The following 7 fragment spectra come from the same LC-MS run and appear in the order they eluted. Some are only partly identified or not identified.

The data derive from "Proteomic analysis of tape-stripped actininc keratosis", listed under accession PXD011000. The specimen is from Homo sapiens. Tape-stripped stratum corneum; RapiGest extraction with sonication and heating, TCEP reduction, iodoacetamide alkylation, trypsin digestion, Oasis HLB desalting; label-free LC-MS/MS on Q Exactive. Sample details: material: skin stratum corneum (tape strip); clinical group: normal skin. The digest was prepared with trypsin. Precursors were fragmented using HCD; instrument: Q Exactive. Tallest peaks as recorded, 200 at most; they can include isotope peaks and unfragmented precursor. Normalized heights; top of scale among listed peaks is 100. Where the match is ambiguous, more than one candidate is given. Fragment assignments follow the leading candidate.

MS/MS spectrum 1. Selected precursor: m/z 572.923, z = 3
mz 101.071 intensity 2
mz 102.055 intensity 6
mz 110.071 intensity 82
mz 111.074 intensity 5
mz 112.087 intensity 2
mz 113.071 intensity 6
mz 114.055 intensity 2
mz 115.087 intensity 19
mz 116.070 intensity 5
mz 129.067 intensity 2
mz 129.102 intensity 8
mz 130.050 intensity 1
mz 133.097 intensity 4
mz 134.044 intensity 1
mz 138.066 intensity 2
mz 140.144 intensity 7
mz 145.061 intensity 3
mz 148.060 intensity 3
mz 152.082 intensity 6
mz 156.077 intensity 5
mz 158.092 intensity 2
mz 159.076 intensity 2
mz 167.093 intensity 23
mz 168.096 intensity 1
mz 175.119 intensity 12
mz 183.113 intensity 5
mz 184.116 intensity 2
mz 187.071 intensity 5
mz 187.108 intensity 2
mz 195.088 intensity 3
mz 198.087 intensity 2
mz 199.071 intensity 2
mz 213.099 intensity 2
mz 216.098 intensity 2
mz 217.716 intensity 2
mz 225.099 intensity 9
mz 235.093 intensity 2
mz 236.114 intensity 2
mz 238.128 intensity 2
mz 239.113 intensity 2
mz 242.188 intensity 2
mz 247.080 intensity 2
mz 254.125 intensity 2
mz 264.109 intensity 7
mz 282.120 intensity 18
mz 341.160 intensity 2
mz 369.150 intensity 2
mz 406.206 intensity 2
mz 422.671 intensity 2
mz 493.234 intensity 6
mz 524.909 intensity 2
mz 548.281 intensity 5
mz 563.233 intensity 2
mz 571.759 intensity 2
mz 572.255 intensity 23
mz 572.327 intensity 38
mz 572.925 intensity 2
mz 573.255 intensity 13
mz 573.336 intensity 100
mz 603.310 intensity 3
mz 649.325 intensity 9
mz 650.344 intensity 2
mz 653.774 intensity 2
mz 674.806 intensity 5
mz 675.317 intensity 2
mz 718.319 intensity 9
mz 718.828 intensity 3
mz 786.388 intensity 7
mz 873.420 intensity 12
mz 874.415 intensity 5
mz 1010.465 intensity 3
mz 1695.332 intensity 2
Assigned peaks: 175.12 [y1], 548.28 [y5], 649.33 [y6], 786.39 [y7], 873.42 [y8], 1010.47 [y9], 674.81 [y12++], 718.32 [y13++], 145.06 [b2], 282.12 [b3], 369.15 [b4], 422.67 [b8++], 158.09 [y1-NH3], 264.11 [b3-H2O], 254.13 [a3], 572.93 [p+++], 167.09 [internal GH-CO], 195.09 [internal GH], 198.09 [internal SQ-H2O], 216.10 [internal SQ], 225.10 [internal HS], 239.11 [internal HT], 101.07 [Q immonium], 110.07 [H immonium], 112.09 [R-NH3 immonium], 111.07 [H immonium iso1], 168.10 [internal GH-CO iso1]
Likeliest peptide: SGHSGSH[Carbamidomethyl]HSHTTSQGR [uncertain]; alternatively SGHSGSHH[Carbamidomethyl]SHTTSQGR [outside chance]
Positional isomers that this scan does not fully resolve.

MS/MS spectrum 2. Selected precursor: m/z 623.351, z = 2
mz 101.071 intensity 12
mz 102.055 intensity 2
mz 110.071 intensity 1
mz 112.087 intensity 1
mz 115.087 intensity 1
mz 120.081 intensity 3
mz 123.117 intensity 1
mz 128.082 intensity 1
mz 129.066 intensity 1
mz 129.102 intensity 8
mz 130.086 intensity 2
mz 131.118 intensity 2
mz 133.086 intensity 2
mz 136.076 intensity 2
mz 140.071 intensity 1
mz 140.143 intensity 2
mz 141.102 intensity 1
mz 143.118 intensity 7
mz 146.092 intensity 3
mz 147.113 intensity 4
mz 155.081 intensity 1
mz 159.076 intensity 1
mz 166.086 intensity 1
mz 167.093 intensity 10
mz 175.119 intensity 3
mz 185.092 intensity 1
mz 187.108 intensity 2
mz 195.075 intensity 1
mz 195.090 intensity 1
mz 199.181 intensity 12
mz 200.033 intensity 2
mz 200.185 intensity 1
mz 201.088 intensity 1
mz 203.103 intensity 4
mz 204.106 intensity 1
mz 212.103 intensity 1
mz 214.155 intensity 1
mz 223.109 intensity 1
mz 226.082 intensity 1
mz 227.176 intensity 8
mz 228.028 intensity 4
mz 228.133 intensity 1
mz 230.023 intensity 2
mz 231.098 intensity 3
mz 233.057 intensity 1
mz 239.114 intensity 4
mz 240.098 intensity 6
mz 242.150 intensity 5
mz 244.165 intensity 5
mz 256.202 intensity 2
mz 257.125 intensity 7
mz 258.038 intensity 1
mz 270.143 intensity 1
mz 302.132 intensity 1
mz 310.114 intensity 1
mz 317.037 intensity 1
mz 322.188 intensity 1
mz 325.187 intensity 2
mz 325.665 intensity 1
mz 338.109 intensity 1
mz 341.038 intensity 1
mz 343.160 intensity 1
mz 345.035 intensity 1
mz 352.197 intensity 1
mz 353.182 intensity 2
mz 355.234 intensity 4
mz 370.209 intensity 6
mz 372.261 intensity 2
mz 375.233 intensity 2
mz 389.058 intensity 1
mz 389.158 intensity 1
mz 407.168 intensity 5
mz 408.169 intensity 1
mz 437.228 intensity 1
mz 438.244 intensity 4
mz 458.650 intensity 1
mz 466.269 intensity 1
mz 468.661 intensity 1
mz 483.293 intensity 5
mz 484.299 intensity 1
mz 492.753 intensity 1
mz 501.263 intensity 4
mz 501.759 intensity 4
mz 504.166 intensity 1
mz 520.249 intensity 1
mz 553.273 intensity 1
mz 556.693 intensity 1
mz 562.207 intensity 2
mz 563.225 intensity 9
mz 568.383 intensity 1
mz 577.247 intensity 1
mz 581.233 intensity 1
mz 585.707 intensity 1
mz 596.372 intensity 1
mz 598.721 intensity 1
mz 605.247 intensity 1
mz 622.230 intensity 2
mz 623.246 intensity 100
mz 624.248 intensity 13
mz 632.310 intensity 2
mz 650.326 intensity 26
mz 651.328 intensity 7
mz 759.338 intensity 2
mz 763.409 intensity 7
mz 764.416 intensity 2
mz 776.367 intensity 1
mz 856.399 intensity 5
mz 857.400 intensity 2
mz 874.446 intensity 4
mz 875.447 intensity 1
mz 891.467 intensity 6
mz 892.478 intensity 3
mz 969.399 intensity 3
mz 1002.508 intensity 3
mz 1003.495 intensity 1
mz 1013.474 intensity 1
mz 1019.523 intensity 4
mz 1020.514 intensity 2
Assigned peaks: 147.11 [y1], 244.17 [y2], 438.24 [y3], 553.27 [y4], 650.33 [y5], 325.67 [y5++], 763.41 [y6], 891.47 [y7], 1019.52 [y8], 227.18 [b2], 355.23 [b3], 483.29 [b4], 596.37 [b5], 129.10 [y1-H2O], 130.09 [y1-NH3], 632.31 [y5-H2O], 874.45 [y7-NH3], 437.23 [y7-H2O++], 1002.51 [y8-NH3], 501.26 [y8-H2O++], 466.27 [b4-NH3], 199.18 [a2], 568.38 [a5], 370.21 [internal LQQ], 407.17 [internal PDH[Carbamidomethyl]], 520.25 [internal IPDH[Carbamidomethyl]], 101.07 [Q immonium], 110.07 [H immonium], 200.19 [a2 iso1], 408.17 [internal PDH[Carbamidomethyl] iso1], 484.30 [b4 iso1], 651.33 [y5 iso1], 764.42 [y6 iso1], 875.45 [y7-NH3 iso1], 892.48 [y7 iso1]
Likeliest peptide: ILQQIPDH[Carbamidomethyl]PK [favoured]

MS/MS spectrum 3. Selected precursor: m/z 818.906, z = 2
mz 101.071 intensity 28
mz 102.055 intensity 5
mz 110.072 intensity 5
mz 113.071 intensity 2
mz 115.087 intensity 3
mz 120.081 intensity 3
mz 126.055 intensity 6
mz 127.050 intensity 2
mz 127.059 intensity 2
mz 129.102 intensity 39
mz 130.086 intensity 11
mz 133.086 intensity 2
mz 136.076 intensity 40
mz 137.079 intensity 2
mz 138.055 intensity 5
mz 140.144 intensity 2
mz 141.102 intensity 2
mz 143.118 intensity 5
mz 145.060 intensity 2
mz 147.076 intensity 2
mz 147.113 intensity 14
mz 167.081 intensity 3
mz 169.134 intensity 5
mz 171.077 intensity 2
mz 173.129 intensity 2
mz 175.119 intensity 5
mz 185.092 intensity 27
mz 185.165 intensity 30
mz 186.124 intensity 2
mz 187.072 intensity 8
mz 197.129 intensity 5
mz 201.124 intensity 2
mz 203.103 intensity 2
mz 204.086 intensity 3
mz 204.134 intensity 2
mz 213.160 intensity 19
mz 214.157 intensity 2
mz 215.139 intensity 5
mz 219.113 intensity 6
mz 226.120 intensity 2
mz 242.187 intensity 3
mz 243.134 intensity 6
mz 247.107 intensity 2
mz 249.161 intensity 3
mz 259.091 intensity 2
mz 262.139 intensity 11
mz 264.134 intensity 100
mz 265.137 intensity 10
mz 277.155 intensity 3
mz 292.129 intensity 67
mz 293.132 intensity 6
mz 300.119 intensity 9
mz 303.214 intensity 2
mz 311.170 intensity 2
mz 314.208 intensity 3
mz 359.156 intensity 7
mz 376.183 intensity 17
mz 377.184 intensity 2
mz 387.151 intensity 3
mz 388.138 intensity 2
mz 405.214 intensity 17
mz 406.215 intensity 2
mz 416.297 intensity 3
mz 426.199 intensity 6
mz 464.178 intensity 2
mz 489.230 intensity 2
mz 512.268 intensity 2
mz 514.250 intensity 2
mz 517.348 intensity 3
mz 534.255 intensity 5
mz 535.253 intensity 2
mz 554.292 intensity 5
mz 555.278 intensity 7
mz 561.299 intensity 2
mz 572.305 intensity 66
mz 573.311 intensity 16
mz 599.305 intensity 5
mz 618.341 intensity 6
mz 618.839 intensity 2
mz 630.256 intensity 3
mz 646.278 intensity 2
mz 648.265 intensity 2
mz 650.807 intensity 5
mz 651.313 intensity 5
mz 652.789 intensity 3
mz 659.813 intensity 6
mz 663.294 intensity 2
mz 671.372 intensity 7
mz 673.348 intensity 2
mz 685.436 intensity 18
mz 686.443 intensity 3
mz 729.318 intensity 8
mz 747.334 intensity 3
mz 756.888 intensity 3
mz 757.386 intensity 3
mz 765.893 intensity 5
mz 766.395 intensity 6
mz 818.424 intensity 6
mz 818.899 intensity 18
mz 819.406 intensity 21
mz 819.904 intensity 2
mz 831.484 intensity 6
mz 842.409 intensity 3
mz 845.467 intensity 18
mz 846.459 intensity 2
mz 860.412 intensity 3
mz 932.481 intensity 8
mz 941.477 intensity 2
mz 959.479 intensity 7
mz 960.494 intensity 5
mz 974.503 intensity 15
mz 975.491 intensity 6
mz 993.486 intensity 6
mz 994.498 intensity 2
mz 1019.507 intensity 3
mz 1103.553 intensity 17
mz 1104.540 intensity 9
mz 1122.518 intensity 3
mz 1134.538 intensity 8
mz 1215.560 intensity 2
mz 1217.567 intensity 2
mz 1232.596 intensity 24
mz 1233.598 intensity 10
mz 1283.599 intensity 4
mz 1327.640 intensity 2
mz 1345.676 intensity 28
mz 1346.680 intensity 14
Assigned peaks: 147.11 [y1], 303.21 [y2], 416.30 [y3], 517.35 [y4], 685.44 [y6], 845.47 [y7], 974.50 [y8], 1103.55 [y9], 1232.60 [y10], 1345.68 [y11], 673.35 [y11++], 292.13 [b2], 405.21 [b3], 534.26 [b4], 663.29 [b5], 129.10 [y1-H2O], 130.09 [y1-NH3], 1215.56 [y10-NH3], 101.07 [a1], 264.13 [a2], 818.90 [p++], 197.13 [internal TL-H2O], 215.14 [internal TL], 243.13 [internal LE], 249.16 [internal YL-CO], 259.09 [internal EE], 277.16 [internal YL], 388.14 [internal EEE], 102.06 [E immonium], 136.08 [Y immonium], 137.08 [Y immonium iso1], 265.14 [a2 iso1], 293.13 [b2 iso1], 406.22 [b3 iso1], 686.44 [y6 iso1], 819.41 [p++ iso1], 819.90 [p++ iso2], 1233.60 [y10 iso1], 1346.68 [y11 iso1]
Likeliest peptide: [Carbamidomethyl]-AYLEEEC[Carbamidomethyl]PATLRK [favoured]

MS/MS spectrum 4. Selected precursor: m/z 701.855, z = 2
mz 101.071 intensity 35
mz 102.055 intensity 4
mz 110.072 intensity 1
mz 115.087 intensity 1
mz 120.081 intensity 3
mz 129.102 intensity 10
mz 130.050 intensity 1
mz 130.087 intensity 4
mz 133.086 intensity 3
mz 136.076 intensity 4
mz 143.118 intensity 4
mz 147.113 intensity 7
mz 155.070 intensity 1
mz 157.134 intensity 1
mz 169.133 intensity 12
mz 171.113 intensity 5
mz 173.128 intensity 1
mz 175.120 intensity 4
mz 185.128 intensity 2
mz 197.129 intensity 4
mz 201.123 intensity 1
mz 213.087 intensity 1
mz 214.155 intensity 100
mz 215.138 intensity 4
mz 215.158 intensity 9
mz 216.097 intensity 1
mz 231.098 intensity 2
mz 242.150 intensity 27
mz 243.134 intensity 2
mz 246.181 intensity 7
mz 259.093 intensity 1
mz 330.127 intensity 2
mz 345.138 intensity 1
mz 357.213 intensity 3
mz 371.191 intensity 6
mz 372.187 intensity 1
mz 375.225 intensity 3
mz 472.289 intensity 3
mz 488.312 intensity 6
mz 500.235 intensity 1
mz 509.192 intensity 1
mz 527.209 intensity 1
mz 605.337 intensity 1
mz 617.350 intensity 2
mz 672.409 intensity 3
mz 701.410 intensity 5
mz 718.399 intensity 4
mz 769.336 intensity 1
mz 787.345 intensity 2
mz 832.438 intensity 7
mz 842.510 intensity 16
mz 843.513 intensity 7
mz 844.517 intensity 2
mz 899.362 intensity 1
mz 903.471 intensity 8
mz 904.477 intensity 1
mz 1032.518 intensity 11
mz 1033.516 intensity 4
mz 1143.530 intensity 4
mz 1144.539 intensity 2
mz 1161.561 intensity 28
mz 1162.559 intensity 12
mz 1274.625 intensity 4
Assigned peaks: 147.11 [y1], 246.18 [y2], 375.23 [y3], 488.31 [y4], 617.35 [y5], 718.40 [y6], 832.44 [y7], 903.47 [y8], 1032.52 [y9], 1161.56 [y10], 242.15 [b2], 371.19 [b3], 500.24 [b4], 129.10 [y1-H2O], 130.09 [y1-NH3], 357.21 [y3-H2O], 769.34 [b7-NH3], 101.07 [a1], 214.16 [a2], 213.09 [internal TE-H2O], 215.14 [internal LE-CO], 216.10 [internal NT], 231.10 [internal TE], 243.13 [internal LE], 259.09 [internal EE], 330.13 [internal EEA], 345.14 [internal NTE], 102.06 [E immonium], 215.16 [a2 iso1], 904.48 [y8 iso1], 1033.52 [y9 iso1], 1162.56 [y10 iso1]
Likeliest peptide: [Carbamidomethyl]-ALEEANTELEVK [favoured]

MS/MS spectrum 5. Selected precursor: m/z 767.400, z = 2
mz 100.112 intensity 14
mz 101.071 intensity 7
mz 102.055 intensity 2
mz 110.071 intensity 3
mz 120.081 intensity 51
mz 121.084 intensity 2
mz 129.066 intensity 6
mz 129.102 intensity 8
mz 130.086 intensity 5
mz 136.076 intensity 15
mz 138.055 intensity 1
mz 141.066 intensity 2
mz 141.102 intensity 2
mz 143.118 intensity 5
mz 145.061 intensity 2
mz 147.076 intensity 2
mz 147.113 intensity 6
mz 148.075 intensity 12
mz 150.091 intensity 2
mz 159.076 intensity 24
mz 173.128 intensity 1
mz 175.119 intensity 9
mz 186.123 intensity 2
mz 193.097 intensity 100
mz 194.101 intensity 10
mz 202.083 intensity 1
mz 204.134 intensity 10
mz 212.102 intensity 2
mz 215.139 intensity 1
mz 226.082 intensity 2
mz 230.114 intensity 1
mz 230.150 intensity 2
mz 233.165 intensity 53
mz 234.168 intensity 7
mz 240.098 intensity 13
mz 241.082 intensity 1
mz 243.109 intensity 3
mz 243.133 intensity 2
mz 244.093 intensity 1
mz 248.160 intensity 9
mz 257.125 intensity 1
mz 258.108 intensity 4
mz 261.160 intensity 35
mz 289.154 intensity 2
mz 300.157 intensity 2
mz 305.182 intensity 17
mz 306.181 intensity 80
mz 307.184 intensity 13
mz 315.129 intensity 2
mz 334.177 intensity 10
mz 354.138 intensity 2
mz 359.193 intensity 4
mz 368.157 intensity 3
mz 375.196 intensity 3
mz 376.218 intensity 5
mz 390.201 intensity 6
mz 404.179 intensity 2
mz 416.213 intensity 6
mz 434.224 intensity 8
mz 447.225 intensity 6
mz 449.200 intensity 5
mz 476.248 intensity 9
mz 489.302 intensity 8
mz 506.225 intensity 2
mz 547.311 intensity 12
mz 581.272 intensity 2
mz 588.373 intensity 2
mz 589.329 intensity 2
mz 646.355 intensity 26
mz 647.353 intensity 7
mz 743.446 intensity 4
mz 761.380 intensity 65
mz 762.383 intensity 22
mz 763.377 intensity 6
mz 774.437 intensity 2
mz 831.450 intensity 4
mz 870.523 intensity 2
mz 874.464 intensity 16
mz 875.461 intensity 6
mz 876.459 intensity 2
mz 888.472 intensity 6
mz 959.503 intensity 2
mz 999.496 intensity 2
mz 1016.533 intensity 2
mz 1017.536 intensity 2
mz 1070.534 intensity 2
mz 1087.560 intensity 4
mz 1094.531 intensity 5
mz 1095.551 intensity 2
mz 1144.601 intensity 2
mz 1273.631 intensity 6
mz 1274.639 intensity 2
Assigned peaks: 147.11 [y1], 248.16 [y2], 434.22 [y3], 547.31 [y4], 774.44 [y6], 888.47 [y7], 1016.53 [y8], 1144.60 [y9], 1273.63 [y10], 261.16 [b2], 390.20 [b3], 129.10 [y1-H2O], 130.09 [y1-NH3], 230.15 [y2-H2O], 416.21 [y3-H2O], 999.50 [y8-NH3], 233.17 [a2], 101.07 [Q immonium], 102.06 [E immonium], 120.08 [F immonium], 121.08 [F immonium iso1], 234.17 [a2 iso1], 1017.54 [y8 iso1], 1274.64 [y10 iso1]
Likeliest peptide: FLEQQNQVLE[Carbamidomethyl]TK [favoured]

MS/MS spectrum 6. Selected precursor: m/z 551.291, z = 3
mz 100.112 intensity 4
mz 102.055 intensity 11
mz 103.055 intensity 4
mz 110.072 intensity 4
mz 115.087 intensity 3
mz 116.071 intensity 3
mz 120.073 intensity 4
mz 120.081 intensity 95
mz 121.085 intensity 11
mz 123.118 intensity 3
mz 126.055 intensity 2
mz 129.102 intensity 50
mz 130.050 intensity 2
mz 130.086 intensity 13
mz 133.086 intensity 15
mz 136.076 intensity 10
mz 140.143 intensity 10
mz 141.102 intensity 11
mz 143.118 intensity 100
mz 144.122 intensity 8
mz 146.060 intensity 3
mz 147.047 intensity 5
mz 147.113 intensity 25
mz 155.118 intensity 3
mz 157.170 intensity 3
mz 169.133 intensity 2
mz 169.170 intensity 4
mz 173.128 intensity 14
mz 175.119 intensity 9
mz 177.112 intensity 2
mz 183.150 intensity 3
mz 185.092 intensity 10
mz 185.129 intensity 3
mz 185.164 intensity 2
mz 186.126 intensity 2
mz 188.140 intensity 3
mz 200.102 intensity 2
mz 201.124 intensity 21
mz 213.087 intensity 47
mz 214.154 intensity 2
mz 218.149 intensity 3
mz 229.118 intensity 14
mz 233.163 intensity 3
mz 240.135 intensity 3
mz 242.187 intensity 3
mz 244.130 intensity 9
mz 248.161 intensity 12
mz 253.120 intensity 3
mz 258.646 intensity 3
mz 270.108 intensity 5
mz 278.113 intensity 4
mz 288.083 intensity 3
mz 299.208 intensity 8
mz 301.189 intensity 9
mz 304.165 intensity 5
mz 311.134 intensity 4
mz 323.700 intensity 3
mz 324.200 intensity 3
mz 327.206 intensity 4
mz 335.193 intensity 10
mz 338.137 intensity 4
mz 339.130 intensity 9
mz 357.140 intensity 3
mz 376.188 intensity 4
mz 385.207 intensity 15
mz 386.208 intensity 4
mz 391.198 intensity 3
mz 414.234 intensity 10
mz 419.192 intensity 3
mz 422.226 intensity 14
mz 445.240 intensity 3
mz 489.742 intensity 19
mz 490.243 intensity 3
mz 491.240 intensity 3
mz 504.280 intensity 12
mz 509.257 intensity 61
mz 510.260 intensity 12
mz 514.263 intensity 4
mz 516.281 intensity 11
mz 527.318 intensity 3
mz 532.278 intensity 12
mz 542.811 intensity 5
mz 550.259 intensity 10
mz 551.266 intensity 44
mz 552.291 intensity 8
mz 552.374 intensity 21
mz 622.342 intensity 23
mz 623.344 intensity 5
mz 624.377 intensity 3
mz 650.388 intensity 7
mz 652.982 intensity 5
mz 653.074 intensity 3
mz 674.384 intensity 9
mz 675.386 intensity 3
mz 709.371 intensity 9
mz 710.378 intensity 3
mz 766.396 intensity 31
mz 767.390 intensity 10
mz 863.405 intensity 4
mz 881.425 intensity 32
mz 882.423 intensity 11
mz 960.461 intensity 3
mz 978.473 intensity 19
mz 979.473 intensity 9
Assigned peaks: 147.11 [y1], 248.16 [y2], 335.19 [y3], 422.23 [y4], 509.26 [y5], 622.34 [y6], 709.37 [y7], 766.40 [y8], 881.43 [y9], 978.47 [y10], 489.74 [y10++], 299.21 [b2], 414.23 [b3], 527.32 [b4], 674.38 [b5], 129.10 [y1-H2O], 130.09 [y1-NH3], 116.07 [y2-NH3++], 491.24 [y5-H2O], 863.41 [y9-H2O], 960.46 [y10-H2O], 141.10 [b2-H2O++], 143.12 [a1], 173.13 [internal SI-CO], 185.09 [internal PD-CO], 201.12 [internal SI], 213.09 [internal PD], 229.12 [internal DL], 244.13 [internal KD], 270.11 [internal PDG], 357.14 [internal PDGS], 376.19 [internal DLF], 504.28 [internal KDLF], 120.08 [F immonium], 121.09 [F immonium iso1], 144.12 [a1 iso1], 490.24 [y10++ iso1], 510.26 [y5 iso1], 623.34 [y6 iso1], 675.39 [b5 iso1], 710.38 [y7 iso1], 882.42 [y9 iso1], 979.47 [y10 iso1]
Likeliest peptide: [Carbamidomethyl]-IKDLFPDGSISSSTK [favoured]

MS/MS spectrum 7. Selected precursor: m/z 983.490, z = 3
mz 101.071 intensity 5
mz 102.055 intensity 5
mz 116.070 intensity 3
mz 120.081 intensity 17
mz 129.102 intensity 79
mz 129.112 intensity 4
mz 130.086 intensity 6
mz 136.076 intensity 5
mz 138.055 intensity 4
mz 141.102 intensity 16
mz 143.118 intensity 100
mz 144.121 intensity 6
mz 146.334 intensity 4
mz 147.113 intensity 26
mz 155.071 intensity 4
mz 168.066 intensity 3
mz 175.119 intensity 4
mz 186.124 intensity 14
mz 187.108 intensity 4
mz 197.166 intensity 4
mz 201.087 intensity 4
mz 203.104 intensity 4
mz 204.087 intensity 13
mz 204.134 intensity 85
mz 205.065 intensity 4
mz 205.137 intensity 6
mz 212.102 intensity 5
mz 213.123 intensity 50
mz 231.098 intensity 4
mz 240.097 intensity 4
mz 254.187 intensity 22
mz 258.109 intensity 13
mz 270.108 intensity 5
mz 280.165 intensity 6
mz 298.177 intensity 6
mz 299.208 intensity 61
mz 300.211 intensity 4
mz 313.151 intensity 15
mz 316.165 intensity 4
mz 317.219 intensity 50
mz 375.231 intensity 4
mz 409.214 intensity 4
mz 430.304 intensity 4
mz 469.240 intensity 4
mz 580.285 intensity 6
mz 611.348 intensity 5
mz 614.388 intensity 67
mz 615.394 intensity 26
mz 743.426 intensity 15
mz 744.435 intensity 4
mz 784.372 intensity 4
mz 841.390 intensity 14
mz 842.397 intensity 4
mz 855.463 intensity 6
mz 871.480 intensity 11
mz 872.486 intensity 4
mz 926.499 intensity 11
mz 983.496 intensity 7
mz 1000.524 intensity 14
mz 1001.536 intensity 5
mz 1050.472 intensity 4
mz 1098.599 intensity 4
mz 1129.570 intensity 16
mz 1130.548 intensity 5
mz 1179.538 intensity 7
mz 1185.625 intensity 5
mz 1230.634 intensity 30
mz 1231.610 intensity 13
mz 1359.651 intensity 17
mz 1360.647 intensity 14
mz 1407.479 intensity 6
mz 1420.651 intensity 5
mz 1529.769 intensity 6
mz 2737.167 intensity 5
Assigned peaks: 147.11 [y1], 204.13 [y2], 317.22 [y3], 430.30 [y4], 614.39 [y6], 743.43 [y7], 871.48 [y8], 1000.52 [y9], 1129.57 [y10], 1230.63 [y11], 1359.65 [y12], 1529.77 [y14], 299.21 [b2], 611.35 [b5], 855.46 [b7], 926.50 [b8], 1098.60 [b10], 1185.63 [b11], 129.10 [y1-H2O], 130.09 [y1-NH3], 186.12 [y2-H2O], 187.11 [y2-NH3], 141.10 [b2-H2O++], 143.12 [a1], 203.10 [internal ET-CO], 205.07 [internal M[Oxidation]G], 212.10 [internal PN], 231.10 [internal ET], 240.10 [internal EQ-H2O], 258.11 [internal EQ], 280.17 [internal PSI-H2O], 298.18 [internal PSI], 313.15 [internal PNT], 316.17 [internal PFA], 101.07 [Q immonium], 102.06 [E immonium], 120.08 [F immonium], 144.12 [a1 iso1], 205.14 [y2 iso1], 300.21 [b2 iso1], 615.39 [y6 iso1], 744.44 [y7 iso1], 872.49 [y8 iso1], 1360.65 [y12 iso1]
Likeliest peptide: [Carbamidomethyl]-LKPNTPFAATSSM[Oxidation]GLETEEQEPSIIGK [uncertain]; alternatively LK[Carbamidomethyl]PNTPFAATSSM[Oxidation]GLETEEQEPSIIGK [outside chance]
Positional isomers that this scan does not fully resolve.